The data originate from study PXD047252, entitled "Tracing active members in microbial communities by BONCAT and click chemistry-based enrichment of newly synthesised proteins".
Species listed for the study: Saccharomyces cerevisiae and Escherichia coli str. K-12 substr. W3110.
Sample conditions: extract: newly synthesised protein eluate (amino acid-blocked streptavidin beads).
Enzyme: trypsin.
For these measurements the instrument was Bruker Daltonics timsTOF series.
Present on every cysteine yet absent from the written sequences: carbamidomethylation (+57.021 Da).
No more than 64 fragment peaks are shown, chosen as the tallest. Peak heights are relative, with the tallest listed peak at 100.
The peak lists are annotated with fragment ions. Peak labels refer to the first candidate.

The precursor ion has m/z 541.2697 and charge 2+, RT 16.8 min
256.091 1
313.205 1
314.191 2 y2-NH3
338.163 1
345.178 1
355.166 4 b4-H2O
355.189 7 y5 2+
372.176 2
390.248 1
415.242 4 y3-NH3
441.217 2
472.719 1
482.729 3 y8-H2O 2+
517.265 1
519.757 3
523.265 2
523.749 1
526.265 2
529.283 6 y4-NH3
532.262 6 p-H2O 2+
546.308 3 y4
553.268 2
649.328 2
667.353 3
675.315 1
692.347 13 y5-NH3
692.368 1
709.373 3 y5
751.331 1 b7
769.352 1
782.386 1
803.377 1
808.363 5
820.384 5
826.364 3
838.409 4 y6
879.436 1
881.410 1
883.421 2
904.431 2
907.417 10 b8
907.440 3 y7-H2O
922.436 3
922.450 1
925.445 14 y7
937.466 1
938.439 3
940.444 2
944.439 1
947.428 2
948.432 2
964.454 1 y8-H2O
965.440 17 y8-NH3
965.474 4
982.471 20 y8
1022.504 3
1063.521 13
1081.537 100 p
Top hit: VGSEYNTRR
Estimated confidence: very high, 99%
Elemental formula: C44H72N16O16
Calculated mass: 1080.5312 Da
Error: -5.9 ppm
Share of listed intensity explained: 72%
Source protein: Galactokinase (galK, P0A6T4)
Precursor neutral mass: 1080.525 Da